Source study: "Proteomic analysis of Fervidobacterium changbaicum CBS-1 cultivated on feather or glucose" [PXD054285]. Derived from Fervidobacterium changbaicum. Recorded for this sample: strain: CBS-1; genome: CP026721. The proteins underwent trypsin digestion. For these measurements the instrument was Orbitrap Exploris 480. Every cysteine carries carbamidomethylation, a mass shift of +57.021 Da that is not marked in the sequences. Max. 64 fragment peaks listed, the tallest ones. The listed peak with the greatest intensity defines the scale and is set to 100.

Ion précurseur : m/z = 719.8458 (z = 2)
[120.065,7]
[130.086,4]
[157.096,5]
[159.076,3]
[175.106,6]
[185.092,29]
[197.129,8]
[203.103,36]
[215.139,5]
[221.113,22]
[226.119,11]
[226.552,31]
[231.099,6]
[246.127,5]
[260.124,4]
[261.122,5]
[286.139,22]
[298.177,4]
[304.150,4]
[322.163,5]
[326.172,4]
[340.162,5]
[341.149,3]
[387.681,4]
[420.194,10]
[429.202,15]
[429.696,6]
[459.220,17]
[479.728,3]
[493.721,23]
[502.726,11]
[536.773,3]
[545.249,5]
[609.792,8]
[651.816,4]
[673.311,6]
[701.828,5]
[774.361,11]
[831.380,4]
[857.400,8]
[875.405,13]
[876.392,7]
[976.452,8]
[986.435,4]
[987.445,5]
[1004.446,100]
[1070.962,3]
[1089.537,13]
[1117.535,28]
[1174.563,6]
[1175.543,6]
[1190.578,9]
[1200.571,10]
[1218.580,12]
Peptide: CLRDQTTEITTT
Estimated confidence: almost certain, 99%
Elemental formula: C57H99N17O24S | Precursor error: +0.1 ppm | Matched intensity: 66% | Cleavages seen: 8 of 11 | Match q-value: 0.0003 | Protein match: Ig-like domain (Group 3) (CBS1_04245, A0ABX5QRR5) | Protein positions: 191-202 | Protein's organism: Fervidobacterium changbaicum | Observed mass: 1437.677 Da | Residues the ladder does not order: C1-D4
Fragment matches: b8 = 1004.446, y2-18 = 203.103, b9 = 1117.535, b8-18^2 = 493.721, y2 = 221.113, b7-18^2 = 429.202, a9 = 1089.537, b7 = 875.405, b10 = 1218.580, b6 = 774.361, b8^2 = 502.726, b10-18 = 1200.571, a10 = 1190.578, b7-18 = 857.400, a8 = 976.452, int. IT-18 = 197.129, b10^2 = 609.792, y1 = 120.065, b7-17^2 = 429.696, int. TE = 231.099, b5 = 673.311, int. IT = 215.139, b4 = 545.249, a2 = 246.127, b8-18 iso1 = 987.445, y3 = 322.163, b6^2 = 387.681, y3-18 = 304.150, b8-18 = 986.435